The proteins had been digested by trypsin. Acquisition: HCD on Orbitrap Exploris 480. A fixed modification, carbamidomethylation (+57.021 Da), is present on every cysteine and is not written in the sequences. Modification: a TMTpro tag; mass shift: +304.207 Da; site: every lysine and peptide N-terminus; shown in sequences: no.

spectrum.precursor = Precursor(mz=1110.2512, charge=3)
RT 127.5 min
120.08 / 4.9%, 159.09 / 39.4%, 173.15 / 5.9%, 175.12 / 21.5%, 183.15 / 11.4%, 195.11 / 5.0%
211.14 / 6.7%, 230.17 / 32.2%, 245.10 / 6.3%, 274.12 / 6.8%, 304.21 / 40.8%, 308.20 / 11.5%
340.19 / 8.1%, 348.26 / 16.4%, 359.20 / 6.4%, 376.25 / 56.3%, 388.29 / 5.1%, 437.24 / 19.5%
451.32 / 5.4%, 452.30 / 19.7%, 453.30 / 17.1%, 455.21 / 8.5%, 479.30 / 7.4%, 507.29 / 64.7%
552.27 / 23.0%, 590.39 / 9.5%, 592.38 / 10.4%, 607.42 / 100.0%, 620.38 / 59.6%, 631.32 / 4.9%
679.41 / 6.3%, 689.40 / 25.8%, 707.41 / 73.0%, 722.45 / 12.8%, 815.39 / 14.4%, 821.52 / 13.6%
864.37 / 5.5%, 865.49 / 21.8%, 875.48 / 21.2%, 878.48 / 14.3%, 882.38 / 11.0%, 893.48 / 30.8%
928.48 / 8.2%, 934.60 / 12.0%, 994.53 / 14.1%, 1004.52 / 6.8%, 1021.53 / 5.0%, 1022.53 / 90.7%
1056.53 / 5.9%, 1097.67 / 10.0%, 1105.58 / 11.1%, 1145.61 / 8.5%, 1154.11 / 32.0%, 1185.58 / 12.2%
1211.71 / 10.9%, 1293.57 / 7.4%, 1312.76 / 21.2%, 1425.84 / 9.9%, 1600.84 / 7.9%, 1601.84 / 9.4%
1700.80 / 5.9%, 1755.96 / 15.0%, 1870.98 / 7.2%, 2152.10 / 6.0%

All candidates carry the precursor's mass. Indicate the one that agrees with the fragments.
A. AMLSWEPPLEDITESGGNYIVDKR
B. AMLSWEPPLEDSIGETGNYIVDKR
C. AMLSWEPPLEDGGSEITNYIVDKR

C - AMLSWEPPLEDGGSEITNYIVDKR. Matches (b and y ions) = 19 for A, 19 for B and 21 for C.

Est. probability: 0.99
Fragment ions:
  175.12 y1
  607.42 y2
  304.21 y2++
  722.45 y3
  821.52 y4
  934.60 y5
  1097.67 y6
  1211.71 y7
  1312.76 y8
  1425.84 y9
  1755.96 y13
  878.48 y13++
  1870.98 y14
  1105.58 y17++
  1154.11 y18++
  376.25 b1
  507.29 b2
  620.38 b3
  707.41 b4
  893.48 b5
  1022.53 b6
  590.39 y2-NH3
  1145.61 y18-NH3++
  689.40 b4-H2O
  875.48 b5-H2O
  1004.52 b6-H2O
  348.26 a1
  479.30 a2
  592.38 a3
  679.41 a4
  865.49 a5
  994.53 a6
  183.15 internal PL-CO
  195.11 internal PP
  211.14 internal PL
  274.12 internal SW
  308.20 internal PPL
  340.19 internal PLE
  437.24 internal EPPL
  455.21 internal PLED
  552.27 internal PPLED
  159.09 Imm-W